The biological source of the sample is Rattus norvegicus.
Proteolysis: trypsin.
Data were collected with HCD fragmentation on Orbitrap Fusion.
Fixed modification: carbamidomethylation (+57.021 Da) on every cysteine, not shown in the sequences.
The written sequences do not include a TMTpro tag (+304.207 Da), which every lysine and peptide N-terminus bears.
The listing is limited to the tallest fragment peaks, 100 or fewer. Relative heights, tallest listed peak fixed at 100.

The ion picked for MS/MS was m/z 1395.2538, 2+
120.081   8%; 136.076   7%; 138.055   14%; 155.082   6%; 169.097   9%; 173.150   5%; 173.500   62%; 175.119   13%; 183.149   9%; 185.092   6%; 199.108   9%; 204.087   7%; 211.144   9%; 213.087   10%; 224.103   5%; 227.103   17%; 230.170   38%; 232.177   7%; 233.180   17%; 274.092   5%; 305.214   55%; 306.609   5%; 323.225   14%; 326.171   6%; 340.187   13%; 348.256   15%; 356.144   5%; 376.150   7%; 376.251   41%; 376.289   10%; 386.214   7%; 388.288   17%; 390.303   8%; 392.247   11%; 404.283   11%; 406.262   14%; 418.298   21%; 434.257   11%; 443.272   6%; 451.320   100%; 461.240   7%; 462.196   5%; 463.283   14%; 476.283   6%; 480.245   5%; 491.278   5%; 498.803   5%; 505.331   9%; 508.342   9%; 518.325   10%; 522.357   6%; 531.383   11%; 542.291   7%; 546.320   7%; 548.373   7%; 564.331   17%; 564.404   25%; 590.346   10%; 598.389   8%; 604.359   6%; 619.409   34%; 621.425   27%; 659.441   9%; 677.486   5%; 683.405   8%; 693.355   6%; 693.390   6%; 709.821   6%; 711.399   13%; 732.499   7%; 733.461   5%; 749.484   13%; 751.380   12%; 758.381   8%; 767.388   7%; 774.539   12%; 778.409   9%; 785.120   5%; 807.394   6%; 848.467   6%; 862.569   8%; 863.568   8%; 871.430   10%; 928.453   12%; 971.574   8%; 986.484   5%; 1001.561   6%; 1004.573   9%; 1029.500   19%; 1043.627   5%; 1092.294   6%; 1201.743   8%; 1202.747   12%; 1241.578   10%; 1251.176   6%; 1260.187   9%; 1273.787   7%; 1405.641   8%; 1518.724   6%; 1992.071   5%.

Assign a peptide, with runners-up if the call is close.
ASTFCGTPDYIAPEILQGLK
Est. probability: 99%

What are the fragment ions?
| m/z | ion |
|---|---|
| 451.320 | y1 |
| 564.404 | y2 |
| 621.425 | y3 |
| 749.484 | y4 |
| 862.569 | y5 |
| 1201.743 | y8 |
| 376.251 | b1 |
| 463.283 | b2 |
| 564.331 | b3 |
| 711.399 | b4 |
| 871.430 | b5 |
| 928.453 | b6 |
| 1029.500 | b7 |
| 1241.578 | b9 |
| 546.320 | b3-H2O |
| 693.390 | b4-H2O |
| 348.256 | a1 |
| 683.405 | a4 |
| 340.187 | int(PEI) |
| 376.150 | int(PDY) |
| 120.081 | imm. F |
| 136.076 | imm. Y |
| 305.214 | intact tag |
| 863.568 | y5 isotope |
| 1202.747 | y8 isotope |

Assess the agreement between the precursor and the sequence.
Theory gives m/z 1395.2556; the error is then -1.3 ppm.

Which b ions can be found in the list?
b1, b2, b3, b4, b5, b6, b7 and b9.

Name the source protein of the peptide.
Protein kinase C delta type (Prkcd, P09215), residues 503 to 522.

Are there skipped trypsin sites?
None.